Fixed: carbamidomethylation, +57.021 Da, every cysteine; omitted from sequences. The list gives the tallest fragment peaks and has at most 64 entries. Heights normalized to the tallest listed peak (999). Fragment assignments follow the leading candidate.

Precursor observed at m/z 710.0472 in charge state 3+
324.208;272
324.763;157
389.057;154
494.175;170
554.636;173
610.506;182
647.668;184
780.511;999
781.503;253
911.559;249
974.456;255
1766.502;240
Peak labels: 974.456 y8, 780.511 b8, 911.559 b9
ID: RVLLLGAGMVSGPFADFYSK (0.60); or something else (0.40)

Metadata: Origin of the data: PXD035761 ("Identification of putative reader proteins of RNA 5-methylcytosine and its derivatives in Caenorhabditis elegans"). The sample analysed here came from Caenorhabditis elegans. Experimental condition: material: whole worm lysate, RNA bait pulldown; time: gravid adult; medium: NGM plates with E. coli HB101. Digestion was done with trypsin. Mass spectrometer used: Q Exactive. Charge deconvolution was applied to those fragments whose charge was readable.